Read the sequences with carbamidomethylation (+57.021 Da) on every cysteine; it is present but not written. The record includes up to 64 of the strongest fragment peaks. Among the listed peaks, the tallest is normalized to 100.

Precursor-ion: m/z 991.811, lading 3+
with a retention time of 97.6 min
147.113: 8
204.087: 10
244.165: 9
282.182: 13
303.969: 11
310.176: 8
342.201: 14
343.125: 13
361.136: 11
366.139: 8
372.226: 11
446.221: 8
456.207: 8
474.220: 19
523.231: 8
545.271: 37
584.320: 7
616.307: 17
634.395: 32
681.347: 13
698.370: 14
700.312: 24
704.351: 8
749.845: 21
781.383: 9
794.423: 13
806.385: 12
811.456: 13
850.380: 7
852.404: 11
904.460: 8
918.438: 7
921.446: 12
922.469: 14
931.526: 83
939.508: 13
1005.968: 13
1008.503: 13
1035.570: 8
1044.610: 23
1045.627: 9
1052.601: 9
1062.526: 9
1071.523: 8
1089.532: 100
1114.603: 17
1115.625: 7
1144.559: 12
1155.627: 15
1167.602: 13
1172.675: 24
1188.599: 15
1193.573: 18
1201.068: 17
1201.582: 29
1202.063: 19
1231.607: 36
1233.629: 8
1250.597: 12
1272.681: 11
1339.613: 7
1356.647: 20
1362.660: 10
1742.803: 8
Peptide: DSTGLVNYLTEDLNSYVPPHEEQPQK (prob. 90%)
Mods: none; Calculated monoisotopic mass: 2972.4040 Da; Matched intensity: 30%; Cleavages seen: 10 of 25; Protein match: Ankyrin 2 (ANK2, A0AAA9T728); Residues: 1679-1704; Organism: Bos taurus; Neutral mass: 2972.411 Da
Assigned peaks:
147.113: 8 [y1]
204.087: 10 [?]
244.165: 9 [?]
282.182: 13 [?]
303.969: 11 [?]
310.176: 8 [?]
342.201: 14 [?]
343.125: 13 [b4-H2O]
361.136: 11 [b4]
366.139: 8 [?]
372.226: 11 [y3]
446.221: 8 [?]
456.207: 8 [b5-H2O]
474.220: 19 [b5]
523.231: 8 [?]
545.271: 37 [y9++]
584.320: 7 [?]
616.307: 17 [?]
634.395: 32 [?]
681.347: 13 [?]
698.370: 14 [?]
700.312: 24 [?]
704.351: 8 [?]
749.845: 21 [?]
781.383: 9 [?]
794.423: 13 [?]
806.385: 12 [?]
811.456: 13 [?]
850.380: 7 [b8]
852.404: 11 [?]
904.460: 8 [?]
918.438: 7 [?]
921.446: 12 [?]
922.469: 14 [?]
931.526: 83 [?]
939.508: 13 [?]
1005.968: 13 [y17++]
1008.503: 13 [?]
1035.570: 8 [?]
1044.610: 23 [?]
1045.627: 9 [?]
1052.601: 9 [?]
1062.526: 9 [y18++]
1071.523: 8 [y9-H2O]
1089.532: 100 [y9]
1114.603: 17 [?]
1115.625: 7 [?]
1144.559: 12 [?]
1155.627: 15 [?]
1167.602: 13 [?]
1172.675: 24 [?]
1188.599: 15 [y10]
1193.573: 18 [b11]
1201.068: 17 [y20++]
1201.582: 29 [?]
1202.063: 19 [?]
1231.607: 36 [?]
1233.629: 8 [?]
1250.597: 12 [y21++]
1272.681: 11 [?]
1339.613: 7 [?]
1356.647: 20 [?]
1362.660: 10 [?]
1742.803: 8 [?]

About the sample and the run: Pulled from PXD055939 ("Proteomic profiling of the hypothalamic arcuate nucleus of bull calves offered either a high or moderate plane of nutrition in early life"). This one is from Bos taurus. Conditions of this sample: material: hypothalamic arcuate nucleus. Digestion of the proteins employed trypsin. Fragmentation was carried out by HCD, with Q Exactive HF as the instrument.